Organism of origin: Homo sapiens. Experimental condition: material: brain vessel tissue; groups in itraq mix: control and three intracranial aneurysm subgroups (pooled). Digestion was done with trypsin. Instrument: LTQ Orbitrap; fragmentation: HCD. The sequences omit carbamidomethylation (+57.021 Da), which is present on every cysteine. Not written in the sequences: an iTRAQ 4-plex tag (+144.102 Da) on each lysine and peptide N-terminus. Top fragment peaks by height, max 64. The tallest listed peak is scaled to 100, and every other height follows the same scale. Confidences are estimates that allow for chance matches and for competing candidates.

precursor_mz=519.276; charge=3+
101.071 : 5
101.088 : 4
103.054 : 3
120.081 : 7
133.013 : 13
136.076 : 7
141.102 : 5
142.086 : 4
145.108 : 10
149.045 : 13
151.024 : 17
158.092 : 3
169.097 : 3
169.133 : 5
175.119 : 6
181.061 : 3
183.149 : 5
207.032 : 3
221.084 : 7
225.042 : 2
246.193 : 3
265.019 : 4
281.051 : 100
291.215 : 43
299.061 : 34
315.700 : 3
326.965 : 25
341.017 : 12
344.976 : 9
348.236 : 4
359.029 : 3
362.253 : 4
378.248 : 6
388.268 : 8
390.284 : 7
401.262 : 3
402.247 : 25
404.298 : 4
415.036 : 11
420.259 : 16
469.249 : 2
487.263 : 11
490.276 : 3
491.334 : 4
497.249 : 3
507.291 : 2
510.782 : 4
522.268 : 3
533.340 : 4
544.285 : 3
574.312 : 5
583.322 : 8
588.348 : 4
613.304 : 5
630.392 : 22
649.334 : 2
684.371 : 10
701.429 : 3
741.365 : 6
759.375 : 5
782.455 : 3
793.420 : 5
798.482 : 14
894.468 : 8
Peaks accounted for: imm. Q (101.071); imm. Y (136.076); whole tag (145.108); y1+ (291.215); y2-H2O+ (402.247); y2+ (420.259); b3-H2O+ (469.249); b3+ (487.263); b4+ (544.285); y3+ (583.322); b5-H2O+ (613.304); y4+ (684.371); b6-H2O+ (741.365); b6+ (759.375)
Potential peptides:
- LNDGSQITYEK (confident)
Calculated mass: 1554.8133 Da; Intensity explained: 27%; Observed mass: 1554.806 Da